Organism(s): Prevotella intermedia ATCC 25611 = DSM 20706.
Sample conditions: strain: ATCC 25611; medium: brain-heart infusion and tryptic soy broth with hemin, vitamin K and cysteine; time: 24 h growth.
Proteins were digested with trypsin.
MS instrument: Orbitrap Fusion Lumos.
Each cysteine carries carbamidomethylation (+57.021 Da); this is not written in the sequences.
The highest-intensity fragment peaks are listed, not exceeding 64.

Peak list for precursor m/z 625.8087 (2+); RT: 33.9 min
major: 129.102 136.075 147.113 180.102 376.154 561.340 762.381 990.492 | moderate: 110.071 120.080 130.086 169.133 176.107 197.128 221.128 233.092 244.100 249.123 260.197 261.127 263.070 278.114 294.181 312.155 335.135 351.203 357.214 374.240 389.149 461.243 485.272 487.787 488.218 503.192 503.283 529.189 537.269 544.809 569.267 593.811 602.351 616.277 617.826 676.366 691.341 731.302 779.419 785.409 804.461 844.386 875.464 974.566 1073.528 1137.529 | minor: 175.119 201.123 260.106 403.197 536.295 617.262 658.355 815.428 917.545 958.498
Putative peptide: LM(+15.99)DICVENIK (99%)
PTMs: oxidation on M2
Chemical formula: C52H91N13O18S2
Error: -1.4 ppm
Cleavages seen: 9 of 9
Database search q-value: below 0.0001
Observed mass: 1249.603 Da
Stretches of unproven order: none
What each peak is: y1-H2O 129.102; y1-NH3 130.086; y1 147.113; b2-CH4SO 197.128; y2 260.197; b2 261.127; b3-CH4SO 312.155; y3-NH3 357.214; y3 374.240; b3 376.154; int. DIC 389.149; y4-H2O 485.272; int. DICV 488.218; int. CVEN 503.192; y4 503.283; y9-CH4SO^2 537.269; y9^2 569.267; p-CH4SO^2 593.811; y5 602.351; y6 762.381; y7 875.464; y8 990.492; y9-CH4SO 1073.528; y9 1137.529
Likely co-fragmented peptide: YNGLKDPLGFK, charge 2, m/z 626.34; its peaks: b2 278.114; y2 294.181; b3 335.135; y3 351.203; y5 561.340; y6 676.366; b6 691.341; y7 804.461; y8 917.545; b9 958.498; y9 974.566